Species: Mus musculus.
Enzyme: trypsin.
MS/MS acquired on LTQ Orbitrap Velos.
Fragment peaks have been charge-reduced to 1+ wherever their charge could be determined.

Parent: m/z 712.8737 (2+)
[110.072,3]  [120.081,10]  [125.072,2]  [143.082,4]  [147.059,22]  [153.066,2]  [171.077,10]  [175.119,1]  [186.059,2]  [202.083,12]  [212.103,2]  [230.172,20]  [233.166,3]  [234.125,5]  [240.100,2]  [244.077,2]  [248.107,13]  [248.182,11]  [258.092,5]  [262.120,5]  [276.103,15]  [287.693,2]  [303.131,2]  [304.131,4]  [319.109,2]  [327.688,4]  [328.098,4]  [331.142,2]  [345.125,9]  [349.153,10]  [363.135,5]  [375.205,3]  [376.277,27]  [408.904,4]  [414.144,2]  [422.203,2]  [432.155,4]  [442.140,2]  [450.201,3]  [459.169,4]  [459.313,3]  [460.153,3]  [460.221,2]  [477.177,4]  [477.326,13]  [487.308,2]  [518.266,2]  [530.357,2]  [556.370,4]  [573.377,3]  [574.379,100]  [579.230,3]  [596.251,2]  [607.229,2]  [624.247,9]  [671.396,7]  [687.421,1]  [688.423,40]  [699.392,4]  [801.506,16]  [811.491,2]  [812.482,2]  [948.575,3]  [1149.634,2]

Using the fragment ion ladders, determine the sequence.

With a charge of 2+, the precursor at m/z 712.8737 amounts to 1423.733 Da as a neutral molecule.

The y series is read from the C-terminus and starts from water plus a proton (19.018):
y1 376.277: +357.259 = K(+229.16)
y2 477.326: +101.049 = T
y3 574.379: +97.053 = P
y4 688.423: +114.044 = N
y5 801.506: +113.083 = L/I
y6 948.575: +147.069 = F
Between the last y ion and the whole peptide (MH+): 476.17 = a gap, left open

Reading from the N-terminal end, the b series starts at a proton (1.007):
b2 276.103: +275.096 = possibly C(+71.04) + T, or M(+15.99) + Q
b3 363.135: +87.032 = S
b4 477.177: +114.042 = N
b5 624.247: +147.070 = F

Result: (275.096 Da)SNFLNPTK[TMT6plex], incomplete where a mass is shown. Each L may be isoleucine.

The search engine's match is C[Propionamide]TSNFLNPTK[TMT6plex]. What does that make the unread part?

- C[Propionamide]T: calculated 275.094, observed 275.096
Peptide mass: 1423.733 Da (calculated).

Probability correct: 99%
Identified fragments:
imm F 120.081
a1 147.059
int(SN) 202.083
int(NP) 212.103
cleaved tag 230.172
int(NF-CO) 234.125
a2 248.107
b2-H2O 258.092
int(NF) 262.120
b2 276.103
int(TSN) 303.131
int(SNF-H2O) 331.142
b3-H2O 345.125
int(SNF) 349.153
b3 363.135
int(NFL) 375.205
y1 376.277
int(TSNF) 450.201
b4-H2O 459.169
y2-H2O 459.313
b4-NH3 460.153
b4 477.177
y2 477.326
y3-H2O 556.370
y3 574.379
a5 596.251
b5 624.247
y4-NH3 671.396
y4 688.423
y5 801.506
y6 948.575